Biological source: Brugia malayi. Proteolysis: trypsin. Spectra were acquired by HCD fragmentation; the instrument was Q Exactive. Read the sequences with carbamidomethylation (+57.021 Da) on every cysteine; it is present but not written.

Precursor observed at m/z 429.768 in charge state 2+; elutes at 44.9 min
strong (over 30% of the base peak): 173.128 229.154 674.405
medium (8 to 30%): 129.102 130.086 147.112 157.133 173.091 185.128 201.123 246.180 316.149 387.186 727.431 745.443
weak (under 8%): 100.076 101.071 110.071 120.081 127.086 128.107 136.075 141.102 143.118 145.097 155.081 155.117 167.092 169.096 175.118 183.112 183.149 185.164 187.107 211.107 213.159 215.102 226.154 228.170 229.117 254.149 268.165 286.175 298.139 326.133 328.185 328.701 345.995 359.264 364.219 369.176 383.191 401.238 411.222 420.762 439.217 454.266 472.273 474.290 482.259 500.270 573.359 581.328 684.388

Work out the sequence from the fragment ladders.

For precursor m/z 429.768 and charge 2+: neutral mass 857.521 Da.

Here is the y series, read from the C-terminus and starting from water plus a proton (19.018):
y1 147.112: +128.094 = K
y2 246.180: +99.068 = V
y3 359.264: +113.084 = L/I
y4 474.290: +115.026 = D
y5 573.359: +99.069 = V
y6 674.405: +101.046 = T
y7 745.443: +71.038 = A
Subtracting the last y ion from MH+: 113.09 = L/I

Start at 1.007 (a proton) and follow the b series from the N-terminus:
b2 185.128: +184.121 = perhaps A + L/I (order unknown)
b3 286.175: +101.047 = T
b5 500.270: +214.095 = perhaps D + V (order unknown)
The last b ion falls 340.25 short of MH+ minus water, which corresponds to a stretch of undetermined residues

IATVDIVK matches; calculated mass 857.522 Da. Telling L from I takes more than these masses.

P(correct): 0.99
Fragment ions: 147.112 y1; 246.180 y2; 359.264 y3; 474.290 y4; 573.359 y5; 674.405 y6; 745.443 y7; 185.128 b2; 286.175 b3; 500.270 b5; 129.102 y1-H2O; 130.086 y1-NH3; 228.170 y2-H2O; 229.154 y2-NH3; 328.701 y6-H2O 2+; 727.431 y7-H2O; 364.219 y7-H2O 2+; 268.165 b3-H2O; 482.259 b5-H2O; 157.133 a2; 472.273 a5; 420.762 p-H2O 2+; 145.097 internal-AT-CO; 155.081 internal-AT-H2O; 173.091 internal-AT; 173.128 internal-TV-CO; 183.112 internal-TV-H2O; 185.164 internal-IV-CO; 187.107 internal-VD-CO; 201.123 internal-TV; 213.159 internal-IV; 215.102 internal-VD; 229.117 internal-DI; 298.139 internal-TVD-H2O; 316.149 internal-TVD; 328.185 internal-VDI; 387.186 internal-ATVD